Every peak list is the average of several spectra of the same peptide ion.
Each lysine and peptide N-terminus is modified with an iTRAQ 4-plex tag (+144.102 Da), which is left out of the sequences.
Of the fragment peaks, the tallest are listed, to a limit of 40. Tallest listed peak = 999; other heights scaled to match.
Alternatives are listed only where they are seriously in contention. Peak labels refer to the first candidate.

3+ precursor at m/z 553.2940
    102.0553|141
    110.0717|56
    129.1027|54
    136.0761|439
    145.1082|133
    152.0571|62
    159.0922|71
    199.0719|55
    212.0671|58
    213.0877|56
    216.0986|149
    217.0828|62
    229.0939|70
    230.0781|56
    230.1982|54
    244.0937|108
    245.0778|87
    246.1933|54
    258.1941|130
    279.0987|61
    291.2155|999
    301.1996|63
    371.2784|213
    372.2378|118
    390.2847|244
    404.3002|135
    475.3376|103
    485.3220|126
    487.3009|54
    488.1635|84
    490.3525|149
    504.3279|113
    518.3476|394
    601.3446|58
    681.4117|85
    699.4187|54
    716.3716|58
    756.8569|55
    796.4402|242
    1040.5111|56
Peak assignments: 291.2155 y1, 390.2847 y2, 504.3279 y3, 258.1941 b1, 371.2784 b2, 518.3476 b3, 681.4117 b4, 796.4402 b5, 1040.5111 b7, 487.3009 y3-NH3, 601.3446 y4-NH3, 716.3716 y5-NH3, 230.1982 a1, 490.3525 a3, 217.0828 internal-DE-CO, 229.0939 internal-NN, 230.0781 internal-DN, 245.0778 internal-DE, 279.0987 internal-YD, 102.0553 immonium E, 136.0761 immonium Y, 145.1082 intact tag
Likeliest peptide: LLFYDEDNNVK
Confidence: 99%
Also possible: none
Molecular formula: C70[13C]6H116N16[15N]2O23
Theoretical neutral mass: 1656.8603 Da
Explained intensity: 73%

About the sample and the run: Taxonomy: Plasmodium falciparum. Peptide fragmentation: HCD.